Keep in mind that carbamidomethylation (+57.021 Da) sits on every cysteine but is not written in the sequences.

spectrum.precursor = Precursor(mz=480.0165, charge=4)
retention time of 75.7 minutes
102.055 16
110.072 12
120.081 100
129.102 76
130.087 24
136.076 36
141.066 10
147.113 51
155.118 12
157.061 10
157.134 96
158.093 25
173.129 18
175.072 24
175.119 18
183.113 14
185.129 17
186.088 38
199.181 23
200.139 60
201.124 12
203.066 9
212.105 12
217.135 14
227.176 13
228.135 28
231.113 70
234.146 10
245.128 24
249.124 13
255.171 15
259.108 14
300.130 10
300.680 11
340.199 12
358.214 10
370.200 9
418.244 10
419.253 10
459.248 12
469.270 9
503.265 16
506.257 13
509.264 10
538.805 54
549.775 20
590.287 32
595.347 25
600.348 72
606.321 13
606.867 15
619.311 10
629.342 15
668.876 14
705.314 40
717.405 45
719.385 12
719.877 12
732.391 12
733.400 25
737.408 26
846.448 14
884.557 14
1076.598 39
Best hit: AINANPFLPNKHPVTQR (near certain)
Modifications: none
Monoisotopic mass: 1916.0381 Da
Error: -0.6 ppm
Matched intensity: 38%
Protein match: Large ribosomal subunit protein mL59 (MRPL25, P23369)
Position in protein: 36-52
Organism: Saccharomyces cerevisiae
Ions assigned:
m/z 175.119: y1+
m/z 600.348: y5+
m/z 300.680: y5++
m/z 737.408: y6+
m/z 1076.598: y9+
m/z 538.805: y9++
m/z 595.347: y10++
m/z 668.876: y11++
m/z 717.405: y12++
m/z 185.129: b2+
m/z 158.093: y1-NH3+
m/z 157.134: a2+
m/z 300.130: int. NAN
m/z 340.199: int. PNK
m/z 358.214: int. PFL
m/z 110.072: immonium H
m/z 120.081: immonium F

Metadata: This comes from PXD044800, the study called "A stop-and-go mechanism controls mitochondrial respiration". This sample is of Saccharomyces cerevisiae origin. Proteolysis: trypsin. The data come from Orbitrap Exploris 480.